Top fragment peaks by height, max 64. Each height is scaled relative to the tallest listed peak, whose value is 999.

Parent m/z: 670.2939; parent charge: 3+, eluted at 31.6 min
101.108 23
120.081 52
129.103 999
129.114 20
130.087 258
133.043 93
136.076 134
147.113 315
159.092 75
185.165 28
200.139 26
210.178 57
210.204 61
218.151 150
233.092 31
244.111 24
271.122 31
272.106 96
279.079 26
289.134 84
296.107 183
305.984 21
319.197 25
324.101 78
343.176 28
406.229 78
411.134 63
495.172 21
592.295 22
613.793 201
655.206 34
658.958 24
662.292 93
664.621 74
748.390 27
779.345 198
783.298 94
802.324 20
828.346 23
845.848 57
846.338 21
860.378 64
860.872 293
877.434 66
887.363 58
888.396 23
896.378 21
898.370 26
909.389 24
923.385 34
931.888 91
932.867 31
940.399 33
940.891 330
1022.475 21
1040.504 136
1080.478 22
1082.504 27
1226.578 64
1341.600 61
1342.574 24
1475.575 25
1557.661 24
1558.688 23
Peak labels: 129.103 -> y1-H2O, 940.891 -> y15++, 147.113 -> y1, 860.872 -> y14++, 130.087 -> y1-NH3, 613.793 -> y10++, 779.345 -> y13++, 296.107 -> internal C(+57.02)Y-CO, 218.151 -> y2, 1040.504 -> y9, 136.076 -> Imm-Y, 272.106 -> b2-NH3, 783.298 -> b6, 662.292 -> y11-H2O++, 133.043 -> Imm-C(cam), 931.888 -> b15++, 289.134 -> b2, 324.101 -> internal C(+57.02)Y, 406.229 -> y4, 159.092 -> Imm-W, 664.621 -> precursor-NH3+++, 877.434 -> y8, 1226.578 -> y10, 411.134 -> internal C(+57.02)YS, 1341.600 -> y11, 887.363 -> b14-H2O++, 845.848 -> b13++, 923.385 -> b15-NH3++, 271.122 -> b2-H2O, 748.390 -> y7, 200.139 -> y2-H2O, 319.197 -> y3, 1557.661 -> y13, 101.108 -> a1, 592.295 -> y6, 896.378 -> b14++, 1022.475 -> y9-H2O, 495.172 -> internal YSED, 802.324 -> b12++, 129.114 -> Imm-R
ID: KC(+57.02)YSEDWYERGESTAK, confident
Molecular formula: C86H125N23O31S; Theoretical neutral mass: 2007.8633 Da; Precursor mass error: -1.7 ppm; Matched intensity: 86%; Organism: Clostridioides difficile

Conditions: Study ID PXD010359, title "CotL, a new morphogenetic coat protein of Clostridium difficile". Origin (species): Clostridioides difficile 630. Sample conditions: strain: 630; material: spores; extract: total spore proteins, urea 8 M. The proteins were cleaved with trypsin. The peptide ions were fragmented by HCD; the mass spectrometer was Q Exactive HF.